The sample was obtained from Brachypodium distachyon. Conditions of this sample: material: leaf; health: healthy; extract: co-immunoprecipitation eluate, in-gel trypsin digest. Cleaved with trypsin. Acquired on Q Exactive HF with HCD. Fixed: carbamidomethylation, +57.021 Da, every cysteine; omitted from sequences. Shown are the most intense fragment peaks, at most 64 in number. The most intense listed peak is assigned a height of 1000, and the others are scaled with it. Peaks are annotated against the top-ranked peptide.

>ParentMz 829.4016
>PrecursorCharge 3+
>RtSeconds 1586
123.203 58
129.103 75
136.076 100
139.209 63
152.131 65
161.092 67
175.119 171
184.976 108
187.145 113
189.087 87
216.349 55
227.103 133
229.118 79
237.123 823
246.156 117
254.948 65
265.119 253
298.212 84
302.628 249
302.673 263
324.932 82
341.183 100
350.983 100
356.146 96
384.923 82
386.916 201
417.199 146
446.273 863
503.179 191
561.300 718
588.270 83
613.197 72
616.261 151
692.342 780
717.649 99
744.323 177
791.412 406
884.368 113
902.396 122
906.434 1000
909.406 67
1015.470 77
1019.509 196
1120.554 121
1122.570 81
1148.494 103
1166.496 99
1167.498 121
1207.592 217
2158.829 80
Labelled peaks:
y1+: 175.119
y2+: 246.156
y4+: 446.273
y5+: 561.300
y6+: 692.342
y7+: 791.412
y8+: 906.434
y9+: 1019.509
y10+: 1120.554
y11+: 1207.592
b2+: 265.119
b10+: 1166.496
b10-H2O+: 1148.494
a2+: 237.123
internal ST-CO: 161.092
internal ST: 189.087
internal PE: 227.103
internal ID: 229.118
internal PEE: 356.146
internal STID: 417.199
internal PEEM[Oxidation]: 503.179
internal PEEM[Oxidation]I: 616.261
internal PEEM[Oxidation]IQ: 744.323
Y immonium: 136.076
b10+ iso1: 1167.498
Best match: TYPEEM[Oxidation]IQTGISTIDVMN[Deamidated]SIAR
Confidence in the match: 0.99
Molecular formula: C105H172N26O39S2
Calculated monoisotopic mass: 2485.1716 Da
Observed mass: 2485.183 Da